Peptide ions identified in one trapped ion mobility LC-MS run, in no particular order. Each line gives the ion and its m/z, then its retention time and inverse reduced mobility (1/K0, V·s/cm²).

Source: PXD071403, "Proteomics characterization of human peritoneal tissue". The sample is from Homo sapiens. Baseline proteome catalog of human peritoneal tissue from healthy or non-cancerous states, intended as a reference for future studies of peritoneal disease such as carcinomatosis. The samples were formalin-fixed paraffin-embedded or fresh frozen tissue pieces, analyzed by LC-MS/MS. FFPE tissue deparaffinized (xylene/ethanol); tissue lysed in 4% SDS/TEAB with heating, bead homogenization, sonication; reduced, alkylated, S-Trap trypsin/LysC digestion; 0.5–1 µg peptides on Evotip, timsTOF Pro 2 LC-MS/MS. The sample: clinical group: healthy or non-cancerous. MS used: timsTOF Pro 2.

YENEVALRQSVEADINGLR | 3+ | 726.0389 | 29.9 min | 0.885
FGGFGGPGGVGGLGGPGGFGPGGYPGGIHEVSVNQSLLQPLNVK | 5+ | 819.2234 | 36.0 min | 1.039
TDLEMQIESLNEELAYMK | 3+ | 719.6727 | 39.4 min | 0.916
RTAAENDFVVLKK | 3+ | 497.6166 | 12.9 min | 0.805
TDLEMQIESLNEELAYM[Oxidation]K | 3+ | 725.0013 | 35.8 min | 0.916
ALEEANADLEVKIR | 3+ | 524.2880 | 19.3 min | 0.837
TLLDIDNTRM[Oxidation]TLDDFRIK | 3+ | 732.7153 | 31.1 min | 0.955
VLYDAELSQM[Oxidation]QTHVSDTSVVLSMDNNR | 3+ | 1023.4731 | 27.4 min | 1.187
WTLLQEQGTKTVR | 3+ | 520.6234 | 19.2 min | 0.822
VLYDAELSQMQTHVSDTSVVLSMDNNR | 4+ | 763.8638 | 31.8 min | 0.996